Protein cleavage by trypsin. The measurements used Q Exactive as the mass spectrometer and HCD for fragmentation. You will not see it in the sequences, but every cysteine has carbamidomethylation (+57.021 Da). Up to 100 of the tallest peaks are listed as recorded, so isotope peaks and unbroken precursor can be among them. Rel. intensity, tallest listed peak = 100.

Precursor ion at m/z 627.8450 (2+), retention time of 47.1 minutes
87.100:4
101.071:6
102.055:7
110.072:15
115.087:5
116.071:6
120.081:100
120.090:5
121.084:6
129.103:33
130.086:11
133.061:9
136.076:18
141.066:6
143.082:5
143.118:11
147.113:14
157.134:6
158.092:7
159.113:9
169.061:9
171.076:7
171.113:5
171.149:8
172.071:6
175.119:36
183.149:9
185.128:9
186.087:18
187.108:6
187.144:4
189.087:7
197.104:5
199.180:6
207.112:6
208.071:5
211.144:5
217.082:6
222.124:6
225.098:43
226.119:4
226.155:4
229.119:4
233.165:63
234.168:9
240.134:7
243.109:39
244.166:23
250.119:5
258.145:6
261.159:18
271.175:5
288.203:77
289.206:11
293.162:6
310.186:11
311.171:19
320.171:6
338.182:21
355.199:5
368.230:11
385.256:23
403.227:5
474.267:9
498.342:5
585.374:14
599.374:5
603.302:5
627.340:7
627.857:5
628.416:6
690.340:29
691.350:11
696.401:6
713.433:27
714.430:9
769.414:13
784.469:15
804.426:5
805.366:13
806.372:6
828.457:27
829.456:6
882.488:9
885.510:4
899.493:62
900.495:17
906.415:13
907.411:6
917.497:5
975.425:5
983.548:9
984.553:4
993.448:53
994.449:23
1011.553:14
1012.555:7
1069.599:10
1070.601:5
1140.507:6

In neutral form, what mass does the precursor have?
1253.675 Da, the result of (m/z minus 1.00728) times 2.

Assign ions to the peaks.
y(9)-H2O (899.493), b(2) (225.098), y(1)-H2O (129.103), b(3) (338.182), y(9)-H2O isotope (900.495), imm H (110.072), y(1) (147.113), a(3) (310.186), y(1)-NH3 (130.086), imm E (102.055), y(6)-NH3++ (293.162), y(2)-H2O (258.145), b(3)-H2O (320.171), y(9) (917.497), y(8) (804.426), a(2) (197.104)

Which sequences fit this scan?
SHLLAMGGLVEK (confidence 99%)

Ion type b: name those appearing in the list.
b2 and b3.

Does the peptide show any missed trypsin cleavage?
Zero missed sites.

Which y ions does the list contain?
y1, y8 and y9.

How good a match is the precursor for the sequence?
Calculated m/z: 627.8474; error: -3.8 ppm.